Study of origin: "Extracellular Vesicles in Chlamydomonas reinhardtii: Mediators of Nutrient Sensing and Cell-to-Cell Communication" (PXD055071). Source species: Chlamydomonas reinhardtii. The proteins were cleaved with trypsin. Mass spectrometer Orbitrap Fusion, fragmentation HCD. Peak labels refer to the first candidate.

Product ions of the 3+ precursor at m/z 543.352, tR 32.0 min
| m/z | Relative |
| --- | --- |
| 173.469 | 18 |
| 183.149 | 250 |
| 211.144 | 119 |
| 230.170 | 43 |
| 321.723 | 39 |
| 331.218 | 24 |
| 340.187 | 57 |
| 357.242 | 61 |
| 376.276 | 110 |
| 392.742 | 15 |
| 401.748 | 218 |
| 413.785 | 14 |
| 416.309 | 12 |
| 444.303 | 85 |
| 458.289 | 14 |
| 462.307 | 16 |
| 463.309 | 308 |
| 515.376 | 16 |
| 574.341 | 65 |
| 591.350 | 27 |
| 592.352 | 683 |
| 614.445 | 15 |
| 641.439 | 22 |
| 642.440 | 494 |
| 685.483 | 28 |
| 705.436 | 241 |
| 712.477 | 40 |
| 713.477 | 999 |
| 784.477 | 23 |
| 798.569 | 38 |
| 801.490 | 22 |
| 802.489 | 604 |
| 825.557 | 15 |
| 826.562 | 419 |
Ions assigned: 376.276 (y1), 463.309 (y2), 592.352 (y3), 705.436 (y4), 802.489 (y5), 401.748 (y5(2+)), 458.289 (y6(2+)), 331.218 (b1), 444.303 (b2), 642.440 (b4), 713.477 (b5), 826.562 (b6), 574.341 (y3-H2O), 784.477 (y5-H2O), 392.742 (y5-H2O(2+)), 416.309 (a2), 515.376 (a3), 614.445 (a4), 685.483 (a5), 798.569 (a6), 183.149 (LP-CO internal), 211.144 (LP internal), 340.187 (PIQ[Deamidated] internal), 230.170 (intact tag)
Call: [TMT6plex]-TIVVALPIQ[Deamidated]SK[TMT6plex] (prob. 0.99)
PTMs: a TMT 6/10/11-plex tag on the N-terminus, deamidation on Q9 and a TMT 6/10/11-plex tag on K11
Chemical formula: C70[13C]8H136N14[15N]2O20
Calculated monoisotopic mass: 1627.0326 Da
Matched intensity: 95%
Cleavages seen: 9 of 10
Order not shown by the fragments: none